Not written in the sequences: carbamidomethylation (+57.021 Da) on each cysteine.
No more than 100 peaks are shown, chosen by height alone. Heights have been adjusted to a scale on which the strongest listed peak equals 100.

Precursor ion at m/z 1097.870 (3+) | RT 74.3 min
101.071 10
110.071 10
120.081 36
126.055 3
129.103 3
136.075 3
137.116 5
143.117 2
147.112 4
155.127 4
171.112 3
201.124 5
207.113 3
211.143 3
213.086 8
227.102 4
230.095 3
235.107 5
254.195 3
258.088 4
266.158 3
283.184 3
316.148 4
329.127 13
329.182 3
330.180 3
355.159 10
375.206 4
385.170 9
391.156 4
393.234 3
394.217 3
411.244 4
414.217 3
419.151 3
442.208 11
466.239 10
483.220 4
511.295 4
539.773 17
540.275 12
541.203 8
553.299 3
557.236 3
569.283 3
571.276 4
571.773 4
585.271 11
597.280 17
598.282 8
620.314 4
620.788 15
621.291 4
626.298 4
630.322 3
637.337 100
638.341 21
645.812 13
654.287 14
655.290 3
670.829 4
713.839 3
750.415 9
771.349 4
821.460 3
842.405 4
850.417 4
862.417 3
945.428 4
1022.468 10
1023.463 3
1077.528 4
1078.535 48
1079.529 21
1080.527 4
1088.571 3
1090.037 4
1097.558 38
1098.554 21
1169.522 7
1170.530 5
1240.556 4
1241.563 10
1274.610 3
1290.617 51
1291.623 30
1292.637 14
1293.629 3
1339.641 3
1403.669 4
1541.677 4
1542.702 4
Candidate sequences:
#1 SQIHMPGVGDFAVSDISFLPDPCALPEQQK(+8): 99%
Protein's organism: Homo sapiens | Precursor neutral mass: 3290.588 Da
Marked peaks:
m/z 101.071: Imm-Q
m/z 110.071: Imm-H
m/z 120.081: Imm-F
m/z 137.116: y1-H2O
m/z 143.117: AV-CO internal
m/z 155.127: y1
m/z 171.112: AV internal
m/z 201.124: IS internal
m/z 207.113: SF-CO internal
m/z 211.143: LP internal
m/z 213.086: PD internal
m/z 227.102: PE internal
m/z 230.095: PC-CO internal
m/z 235.107: SF internal
m/z 258.088: PC internal
m/z 266.158: y2-NH3
m/z 283.184: y2
m/z 316.148: SDI internal
m/z 329.127: PCA internal
m/z 329.182: b3
m/z 355.159: PEQ internal
m/z 391.156: GDFA internal
m/z 393.234: y3-H2O
m/z 394.217: y3-NH3
m/z 411.244: y3
m/z 442.208: PCAL internal
m/z 466.239: b4
m/z 483.220: PEQQ internal
m/z 539.773: y9++
m/z 540.275: y9++ 13C
m/z 541.203: PDPCA internal
m/z 569.283: a5
m/z 585.271: b11++
m/z 597.280: b5
m/z 598.282: b5 13C
m/z 620.314: y5-NH3
m/z 620.788: b12++
m/z 621.291: b12++ 13C
m/z 637.337: y5
m/z 638.341: y5 13C
m/z 645.812: y11++
m/z 654.287: PDPCAL internal
m/z 655.290: PDPCAL internal 13C
m/z 713.839: b14++
m/z 750.415: y6
m/z 771.349: b15++
m/z 821.460: y7
m/z 850.417: b8
m/z 862.417: b17-H2O++
m/z 1022.468: b10
m/z 1023.463: b10 13C
m/z 1078.535: y9
m/z 1079.529: y9 13C
m/z 1080.527: y9 13C2
m/z 1169.522: b11
m/z 1170.530: b11 13C
m/z 1240.556: b12
m/z 1290.617: y11
m/z 1291.623: y11 13C
m/z 1339.641: b13
m/z 1541.677: b15

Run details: Biological source: Homo sapiens. The sample: strain: HEK293T; material: nuclear extract pull-down; extract: mononucleosome pull-down, in-gel digest; bait: H2AK119ub1 mononucleosome and unmodified H2A mononucleosome mixed. The proteins had been digested by trypsin. MS instrument: Q Exactive | fragmentation: HCD.